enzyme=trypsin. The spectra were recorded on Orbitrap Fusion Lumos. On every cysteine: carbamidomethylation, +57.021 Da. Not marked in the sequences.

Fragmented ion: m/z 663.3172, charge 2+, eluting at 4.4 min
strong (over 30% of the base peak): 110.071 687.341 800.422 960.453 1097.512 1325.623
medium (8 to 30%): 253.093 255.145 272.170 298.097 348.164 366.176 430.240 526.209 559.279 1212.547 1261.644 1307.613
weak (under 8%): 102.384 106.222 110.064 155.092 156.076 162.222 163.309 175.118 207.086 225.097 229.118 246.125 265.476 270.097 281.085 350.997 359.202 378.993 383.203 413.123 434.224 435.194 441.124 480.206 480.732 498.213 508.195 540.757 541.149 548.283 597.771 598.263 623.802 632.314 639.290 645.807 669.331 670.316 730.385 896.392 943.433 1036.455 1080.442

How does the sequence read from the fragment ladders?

The 2+ precursor at m/z 663.3172 corresponds to a neutral mass of 1324.620 Da.

Take water plus a proton (19.018) as the start and read the y series from the C-terminus:
y1 175.118: +156.100 = R
y2 272.170: +97.052 = P
y3 359.202: +87.032 = S
y4 430.240: +71.038 = A
y5 559.279: +129.039 = E
y6 687.341: +128.062 = Q
y7 800.422: +113.081 = L/I
y8 960.453: +160.031 = C(+57.02)
y9 1097.512: +137.059 = H
y10 1212.547: +115.035 = D
MH+ minus the last y ion: 113.08 = L/I

From the N-terminus, the b series, with one proton (1.007) as its origin:
b2 229.118: +228.111 = a gap that fits D + L/I, or E + V, or M + P (order open)
b3 366.176: +137.058 = H
b4 526.209: +160.033 = C(+57.02)
b5 639.290: +113.081 = L/I
b7 896.392: +257.102 = a gap that fits A + W, or C(+57.02) + P, or E + Q (order open)

The matching peptide is LDHCLQEASPR; 1324.619 Da is its calculated mass. Note that the steps do not separate L from I.

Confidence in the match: 0.99
Annotated peaks: 175.118 -> y1, 272.170 -> y2, 359.202 -> y3, 430.240 -> y4, 559.279 -> y5, 687.341 -> y6, 800.422 -> y7, 960.453 -> y8, 480.732 -> y8²⁺, 1097.512 -> y9, 1212.547 -> y10, 229.118 -> b2, 366.176 -> b3, 526.209 -> b4, 639.290 -> b5, 896.392 -> b7, 255.145 -> y2-NH3, 669.331 -> y6-H2O, 670.316 -> y6-NH3, 943.433 -> y8-NH3, 597.771 -> y10-H2O²⁺, 598.263 -> y10-NH3²⁺, 348.164 -> b3-H2O, 508.195 -> b4-H2O, 1036.455 -> b9-H2O, 498.213 -> a4, 1325.623 -> precursor, 225.097 -> internal-DH-CO, 253.093 -> internal-DH, 298.097 -> internal-HC, 413.123 -> internal-DHC, 110.071 -> immonium H